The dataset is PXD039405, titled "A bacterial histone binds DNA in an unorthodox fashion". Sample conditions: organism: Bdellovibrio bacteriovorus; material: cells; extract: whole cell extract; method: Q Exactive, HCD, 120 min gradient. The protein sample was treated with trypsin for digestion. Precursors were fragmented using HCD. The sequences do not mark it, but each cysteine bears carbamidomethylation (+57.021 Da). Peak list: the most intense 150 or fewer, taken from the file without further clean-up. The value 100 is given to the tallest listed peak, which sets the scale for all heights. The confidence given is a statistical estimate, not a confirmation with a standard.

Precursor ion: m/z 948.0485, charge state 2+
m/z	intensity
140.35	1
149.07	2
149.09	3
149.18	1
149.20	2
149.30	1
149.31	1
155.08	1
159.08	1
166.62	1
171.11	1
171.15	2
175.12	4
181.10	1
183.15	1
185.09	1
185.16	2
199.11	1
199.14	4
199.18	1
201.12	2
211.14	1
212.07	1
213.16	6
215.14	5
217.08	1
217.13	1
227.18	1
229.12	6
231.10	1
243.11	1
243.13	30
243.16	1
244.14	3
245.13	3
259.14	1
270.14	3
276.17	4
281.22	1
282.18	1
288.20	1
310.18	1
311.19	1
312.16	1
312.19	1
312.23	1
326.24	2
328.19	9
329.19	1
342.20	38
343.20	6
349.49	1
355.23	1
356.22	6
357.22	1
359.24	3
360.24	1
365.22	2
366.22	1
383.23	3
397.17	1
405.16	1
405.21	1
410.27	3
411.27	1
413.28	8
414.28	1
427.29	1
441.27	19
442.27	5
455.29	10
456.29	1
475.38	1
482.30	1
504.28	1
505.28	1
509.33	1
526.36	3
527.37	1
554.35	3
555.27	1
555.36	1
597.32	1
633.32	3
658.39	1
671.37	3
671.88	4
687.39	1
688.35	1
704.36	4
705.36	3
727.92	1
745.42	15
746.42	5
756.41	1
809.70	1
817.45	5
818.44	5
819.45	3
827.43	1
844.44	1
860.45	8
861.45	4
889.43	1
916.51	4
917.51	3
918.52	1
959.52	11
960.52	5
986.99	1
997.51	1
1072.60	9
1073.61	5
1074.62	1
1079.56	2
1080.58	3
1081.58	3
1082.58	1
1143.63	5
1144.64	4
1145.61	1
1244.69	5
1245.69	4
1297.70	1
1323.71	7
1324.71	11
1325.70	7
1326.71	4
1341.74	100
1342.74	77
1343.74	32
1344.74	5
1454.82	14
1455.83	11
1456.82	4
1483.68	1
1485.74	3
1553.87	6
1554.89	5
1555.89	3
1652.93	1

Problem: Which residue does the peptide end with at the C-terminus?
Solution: R (arginine).

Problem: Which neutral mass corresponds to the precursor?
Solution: The m/z less the proton mass (1.00728), all multiplied by 2, is 1894.082 Da.

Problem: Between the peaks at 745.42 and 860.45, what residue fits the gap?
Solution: A difference of 115.03 is observed; it matches aspartate (D), residue mass 115.03.

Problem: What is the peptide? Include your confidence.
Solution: IEVVLPTALVDSAVEAIR (confident, 99%)

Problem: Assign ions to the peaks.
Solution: y13 (1341.74), y13 13C (1342.74), b3 (342.20), y13 13C2 (1343.74), b2 (243.13), b4 (441.27), y7 (745.42), y14 (1454.82), y14 13C (1455.83), y13-NH3 (1324.71), y9 (959.52), y10 (1072.60), y8 (860.45), a4 (413.28), y13-H2O (1323.71), b3 13C (343.20), internal EV (229.12), y9 13C (960.52), a2 (215.14), b4 13C (442.27), y11 (1143.63), y10 13C (1073.61), y12 (1244.69), y13 13C3 (1344.74), y7 13C (746.42), y1 (175.12), y11 13C (1144.64), y8 13C (861.45), internal VV (199.14), y14 13C2 (1456.82), y13(2+) 13C (671.88), y12 13C (1245.69), internal LPTA (383.23), b2 13C (244.14), b5 (554.35), a5 (526.36), y3 (359.24), y13(2+) (671.37), internal PTA (270.14), internal VV-CO (171.15), internal EV-CO (201.12), internal VVL (312.23), a4 13C (414.28), y6 (658.39), y14(2+) (727.92), internal LP-CO (183.15), b5 13C (555.36), y10 13C2 (1074.62), internal PTALVD (597.32), y2 (288.20), internal LP (211.14), a5 13C (527.37), internal AV (171.11), internal PT (199.11), y3 13C (360.24), internal PT-H2O (181.10), internal LPT (312.19), internal SA (159.08)
Further peaks fit a co-eluting peptide: VLDSTGLSAPLATECPFYVLAEVETR (3+), giving b2 (213.16), y2 (276.17), b3 (328.19), y3 (405.21), y4 (504.28), y5 (633.32), y6 (704.36), b9 (844.44), y8 (916.51)